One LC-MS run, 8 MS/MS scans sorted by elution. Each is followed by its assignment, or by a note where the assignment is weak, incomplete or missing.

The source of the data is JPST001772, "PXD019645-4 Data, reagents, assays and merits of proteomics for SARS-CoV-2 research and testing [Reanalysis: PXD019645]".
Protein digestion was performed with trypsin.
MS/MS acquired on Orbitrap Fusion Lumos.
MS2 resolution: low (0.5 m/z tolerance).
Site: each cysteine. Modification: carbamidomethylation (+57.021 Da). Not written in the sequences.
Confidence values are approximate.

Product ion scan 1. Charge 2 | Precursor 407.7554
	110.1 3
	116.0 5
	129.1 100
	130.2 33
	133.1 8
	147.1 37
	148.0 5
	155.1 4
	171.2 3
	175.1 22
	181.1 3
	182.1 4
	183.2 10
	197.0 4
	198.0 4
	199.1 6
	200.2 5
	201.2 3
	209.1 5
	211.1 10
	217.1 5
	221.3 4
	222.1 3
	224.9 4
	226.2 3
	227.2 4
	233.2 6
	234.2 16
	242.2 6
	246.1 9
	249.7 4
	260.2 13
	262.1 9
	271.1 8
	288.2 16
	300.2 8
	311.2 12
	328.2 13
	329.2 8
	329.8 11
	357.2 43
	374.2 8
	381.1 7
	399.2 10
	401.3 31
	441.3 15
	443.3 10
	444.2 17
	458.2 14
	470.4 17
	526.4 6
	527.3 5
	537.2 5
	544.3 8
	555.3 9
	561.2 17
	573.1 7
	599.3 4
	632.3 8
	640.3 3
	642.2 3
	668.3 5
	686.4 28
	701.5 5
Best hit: KSELPLK (0.95)
Matched intensity: 44%; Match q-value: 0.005
Fragment ions: y_1-H2O 129.1 | y_1 147.1 | b_2-H2O 198.0 | b_2-NH3 199.1 | y_2-H2O 242.2 | y_2 260.2 | b_3-NH3 328.2 | y_3 357.2 | b_4-NH3 441.3 | b_4 458.2 | y_4 470.4 | b_5-H2O 537.2 | b_5 555.3 | y_5 599.3 | a_6 640.3 | y_6 686.4

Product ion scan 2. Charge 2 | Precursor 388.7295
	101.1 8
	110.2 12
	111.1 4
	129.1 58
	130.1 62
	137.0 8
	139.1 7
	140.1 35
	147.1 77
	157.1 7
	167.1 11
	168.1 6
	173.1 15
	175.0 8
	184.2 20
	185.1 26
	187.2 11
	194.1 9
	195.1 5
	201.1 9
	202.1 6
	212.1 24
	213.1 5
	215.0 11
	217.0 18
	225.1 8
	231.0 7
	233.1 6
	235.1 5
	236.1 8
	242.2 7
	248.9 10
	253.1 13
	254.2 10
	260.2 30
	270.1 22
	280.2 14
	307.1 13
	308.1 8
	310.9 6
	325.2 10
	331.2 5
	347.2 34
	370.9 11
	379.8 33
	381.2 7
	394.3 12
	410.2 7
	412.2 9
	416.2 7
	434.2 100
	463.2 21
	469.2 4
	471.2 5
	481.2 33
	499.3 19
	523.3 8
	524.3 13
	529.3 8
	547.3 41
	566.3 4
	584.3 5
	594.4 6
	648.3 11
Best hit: QTLSSLK (0.98)
Matched intensity: 51%; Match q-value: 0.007
Fragment ions: a_1 101.1 | y_1-H2O 129.1 | y_1-NH3 130.1 | y_1 147.1 | b_2-H2O 212.1 | y_2-H2O 242.2 | y_2 260.2 | b_3-H2O 325.2 | y_3 347.2 | parent-H2O++ 379.8 | b_4-H2O 412.2 | y_4-H2O 416.2 | y_4 434.2 | b_5-H2O 499.3 | y_5-H2O 529.3 | y_5 547.3 | y_6 648.3

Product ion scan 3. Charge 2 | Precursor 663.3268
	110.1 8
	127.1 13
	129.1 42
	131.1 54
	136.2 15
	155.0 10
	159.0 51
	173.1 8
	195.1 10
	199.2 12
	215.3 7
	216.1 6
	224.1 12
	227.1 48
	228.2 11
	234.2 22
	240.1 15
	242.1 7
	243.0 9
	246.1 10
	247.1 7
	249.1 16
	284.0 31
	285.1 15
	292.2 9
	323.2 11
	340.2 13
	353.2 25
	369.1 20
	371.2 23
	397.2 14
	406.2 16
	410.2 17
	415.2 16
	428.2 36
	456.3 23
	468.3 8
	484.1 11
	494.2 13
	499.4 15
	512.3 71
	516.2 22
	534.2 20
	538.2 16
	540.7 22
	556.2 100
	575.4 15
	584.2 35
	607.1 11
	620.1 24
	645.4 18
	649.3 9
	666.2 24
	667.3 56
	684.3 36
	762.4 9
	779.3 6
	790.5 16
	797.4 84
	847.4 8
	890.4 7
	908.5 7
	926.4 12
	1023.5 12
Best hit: none found

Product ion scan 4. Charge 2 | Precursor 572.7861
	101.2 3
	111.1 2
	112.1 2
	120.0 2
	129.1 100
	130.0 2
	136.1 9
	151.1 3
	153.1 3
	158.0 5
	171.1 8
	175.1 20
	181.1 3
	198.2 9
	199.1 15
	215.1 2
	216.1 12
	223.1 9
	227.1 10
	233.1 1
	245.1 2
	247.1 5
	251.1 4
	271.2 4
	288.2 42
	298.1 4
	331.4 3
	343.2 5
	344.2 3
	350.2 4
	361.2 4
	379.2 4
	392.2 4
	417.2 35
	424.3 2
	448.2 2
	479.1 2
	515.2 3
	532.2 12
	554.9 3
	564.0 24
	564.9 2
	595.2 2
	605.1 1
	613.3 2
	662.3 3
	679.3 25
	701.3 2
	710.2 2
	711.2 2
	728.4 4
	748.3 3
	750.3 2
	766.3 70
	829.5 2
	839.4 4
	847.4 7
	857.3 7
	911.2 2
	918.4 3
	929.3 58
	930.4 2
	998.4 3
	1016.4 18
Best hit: no peptide assigned

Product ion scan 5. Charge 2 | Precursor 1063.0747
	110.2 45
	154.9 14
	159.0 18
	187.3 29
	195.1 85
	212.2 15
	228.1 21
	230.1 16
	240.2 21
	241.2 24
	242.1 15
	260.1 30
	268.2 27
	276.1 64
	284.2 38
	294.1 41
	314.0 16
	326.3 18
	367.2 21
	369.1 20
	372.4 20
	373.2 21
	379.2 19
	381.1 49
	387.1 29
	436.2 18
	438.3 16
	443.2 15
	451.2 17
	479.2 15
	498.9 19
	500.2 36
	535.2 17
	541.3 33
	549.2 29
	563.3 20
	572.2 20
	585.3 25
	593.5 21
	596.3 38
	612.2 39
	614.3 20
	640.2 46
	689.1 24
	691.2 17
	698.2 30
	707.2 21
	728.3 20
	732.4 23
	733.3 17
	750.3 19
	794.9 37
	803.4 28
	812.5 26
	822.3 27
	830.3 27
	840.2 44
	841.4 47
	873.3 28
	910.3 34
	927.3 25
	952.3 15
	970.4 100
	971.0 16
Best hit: no reliable match

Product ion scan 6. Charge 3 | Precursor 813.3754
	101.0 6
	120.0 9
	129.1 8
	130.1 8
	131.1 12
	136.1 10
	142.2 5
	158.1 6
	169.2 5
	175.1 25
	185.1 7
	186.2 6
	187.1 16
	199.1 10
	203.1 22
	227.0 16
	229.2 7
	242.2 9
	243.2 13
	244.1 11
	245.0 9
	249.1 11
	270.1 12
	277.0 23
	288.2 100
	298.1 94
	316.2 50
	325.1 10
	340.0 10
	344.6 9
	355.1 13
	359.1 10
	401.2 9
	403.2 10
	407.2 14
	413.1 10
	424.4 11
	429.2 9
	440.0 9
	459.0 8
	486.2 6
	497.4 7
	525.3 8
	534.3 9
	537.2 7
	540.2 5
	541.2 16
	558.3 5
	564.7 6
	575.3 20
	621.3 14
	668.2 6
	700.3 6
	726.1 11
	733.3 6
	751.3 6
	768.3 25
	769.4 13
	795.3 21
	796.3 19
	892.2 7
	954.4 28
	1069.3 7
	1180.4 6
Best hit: unassigned

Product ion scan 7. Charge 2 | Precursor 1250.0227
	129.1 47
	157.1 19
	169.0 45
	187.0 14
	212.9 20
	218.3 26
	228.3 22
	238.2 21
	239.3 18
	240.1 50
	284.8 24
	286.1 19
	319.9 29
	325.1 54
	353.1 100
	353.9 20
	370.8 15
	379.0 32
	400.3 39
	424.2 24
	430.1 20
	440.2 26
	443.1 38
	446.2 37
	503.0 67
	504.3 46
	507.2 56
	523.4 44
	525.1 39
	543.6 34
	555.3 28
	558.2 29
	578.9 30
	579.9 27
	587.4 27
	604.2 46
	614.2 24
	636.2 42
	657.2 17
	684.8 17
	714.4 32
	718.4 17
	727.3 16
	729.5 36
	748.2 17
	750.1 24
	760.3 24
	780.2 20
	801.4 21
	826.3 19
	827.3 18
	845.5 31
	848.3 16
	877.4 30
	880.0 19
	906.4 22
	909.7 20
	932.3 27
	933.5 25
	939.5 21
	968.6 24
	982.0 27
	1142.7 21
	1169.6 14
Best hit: none found

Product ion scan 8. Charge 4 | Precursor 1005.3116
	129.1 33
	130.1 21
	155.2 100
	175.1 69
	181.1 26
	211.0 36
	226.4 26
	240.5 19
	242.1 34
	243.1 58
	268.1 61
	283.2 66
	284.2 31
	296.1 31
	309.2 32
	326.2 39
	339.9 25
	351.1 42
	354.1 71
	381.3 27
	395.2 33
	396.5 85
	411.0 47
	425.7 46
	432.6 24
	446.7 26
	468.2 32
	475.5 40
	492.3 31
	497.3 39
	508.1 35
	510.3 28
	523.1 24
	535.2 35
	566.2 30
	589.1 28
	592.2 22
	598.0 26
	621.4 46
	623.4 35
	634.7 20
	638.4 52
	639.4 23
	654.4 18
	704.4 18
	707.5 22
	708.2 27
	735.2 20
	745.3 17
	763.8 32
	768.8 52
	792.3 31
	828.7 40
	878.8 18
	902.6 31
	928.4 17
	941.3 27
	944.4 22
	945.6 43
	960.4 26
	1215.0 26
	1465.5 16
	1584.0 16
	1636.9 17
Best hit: no confident match